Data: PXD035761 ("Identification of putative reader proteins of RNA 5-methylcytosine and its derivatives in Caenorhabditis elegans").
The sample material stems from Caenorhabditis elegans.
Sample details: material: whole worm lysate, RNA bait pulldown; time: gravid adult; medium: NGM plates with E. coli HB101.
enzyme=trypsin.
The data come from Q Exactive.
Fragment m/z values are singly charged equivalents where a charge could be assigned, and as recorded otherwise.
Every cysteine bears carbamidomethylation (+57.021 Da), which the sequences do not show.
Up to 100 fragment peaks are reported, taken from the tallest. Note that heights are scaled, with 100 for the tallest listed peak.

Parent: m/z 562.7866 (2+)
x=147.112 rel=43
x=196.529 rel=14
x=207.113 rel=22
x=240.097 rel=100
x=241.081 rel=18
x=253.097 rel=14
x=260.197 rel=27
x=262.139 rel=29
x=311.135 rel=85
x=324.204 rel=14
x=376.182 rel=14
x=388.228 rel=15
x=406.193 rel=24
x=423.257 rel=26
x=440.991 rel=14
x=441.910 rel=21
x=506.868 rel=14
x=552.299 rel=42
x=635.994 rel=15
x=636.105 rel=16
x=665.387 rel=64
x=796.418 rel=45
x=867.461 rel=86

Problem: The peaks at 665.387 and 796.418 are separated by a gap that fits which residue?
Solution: Measured gap 131.031 versus residue mass 131.040: a match to methionine (M).

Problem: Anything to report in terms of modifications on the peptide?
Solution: No.

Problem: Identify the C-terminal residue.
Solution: Lysine [K].

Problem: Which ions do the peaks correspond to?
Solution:
- 147.112: y1 +K
- 260.197: y2 +L
- 423.257: y3 +Y
- 552.299: y4 +E
- 665.387: y5 +L
- 796.418: y6 +M
- 867.461: y7 +A
- 240.097: b2-H2O
- 241.081: b2-NH3
- 311.135: b3-H2O
- 406.193: internal LEY

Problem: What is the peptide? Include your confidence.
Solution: EQAMLEYLK, 0.99